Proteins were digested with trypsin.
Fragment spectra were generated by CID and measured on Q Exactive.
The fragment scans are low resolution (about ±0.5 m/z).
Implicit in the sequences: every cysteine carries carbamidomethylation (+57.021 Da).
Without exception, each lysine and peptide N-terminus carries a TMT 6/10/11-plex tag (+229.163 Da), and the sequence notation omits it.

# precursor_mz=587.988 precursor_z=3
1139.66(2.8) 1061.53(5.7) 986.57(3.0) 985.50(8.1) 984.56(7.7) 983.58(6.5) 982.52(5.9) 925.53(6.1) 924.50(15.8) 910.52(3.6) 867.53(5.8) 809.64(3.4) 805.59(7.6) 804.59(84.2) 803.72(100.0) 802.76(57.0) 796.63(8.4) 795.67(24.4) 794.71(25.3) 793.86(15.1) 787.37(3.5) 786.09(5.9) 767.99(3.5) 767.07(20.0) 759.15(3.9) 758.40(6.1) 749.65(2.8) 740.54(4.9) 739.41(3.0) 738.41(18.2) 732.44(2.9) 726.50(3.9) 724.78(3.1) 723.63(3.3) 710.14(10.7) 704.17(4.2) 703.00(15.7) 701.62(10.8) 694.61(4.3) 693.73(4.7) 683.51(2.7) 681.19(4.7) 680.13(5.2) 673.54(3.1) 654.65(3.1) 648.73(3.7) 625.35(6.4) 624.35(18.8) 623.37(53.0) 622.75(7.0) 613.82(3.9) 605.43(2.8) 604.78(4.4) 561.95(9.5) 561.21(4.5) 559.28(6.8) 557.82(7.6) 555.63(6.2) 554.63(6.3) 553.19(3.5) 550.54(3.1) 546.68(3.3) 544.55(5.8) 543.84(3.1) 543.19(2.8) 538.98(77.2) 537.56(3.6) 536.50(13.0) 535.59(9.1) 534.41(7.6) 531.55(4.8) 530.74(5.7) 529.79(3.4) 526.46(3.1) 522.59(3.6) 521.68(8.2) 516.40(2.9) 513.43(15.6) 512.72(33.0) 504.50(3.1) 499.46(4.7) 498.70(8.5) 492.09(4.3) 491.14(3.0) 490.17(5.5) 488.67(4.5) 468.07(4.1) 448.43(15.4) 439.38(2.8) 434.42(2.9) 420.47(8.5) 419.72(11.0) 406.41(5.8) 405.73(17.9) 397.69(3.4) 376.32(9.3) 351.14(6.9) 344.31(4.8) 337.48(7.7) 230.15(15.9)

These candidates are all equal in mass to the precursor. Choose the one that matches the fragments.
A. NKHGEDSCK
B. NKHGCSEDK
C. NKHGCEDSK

A: NKHGEDSCK.

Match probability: 99%
Matched peaks:
  344.31 b1
  376.32 y1
  419.72 b3^2+
  448.43 b4^2+
  512.72 b5^2+
  536.50 y2
  537.56 y2 isotope
  623.37 y3
  624.35 y3 isotope
  673.54 a2
  683.51 b2-H2O
  701.62 b2
  710.14 y8^2+
  738.41 y4
  739.41 y4 isotope
  867.53 y5
  924.50 y6
  925.53 y6 isotope
  1061.53 y7
  1139.66 b6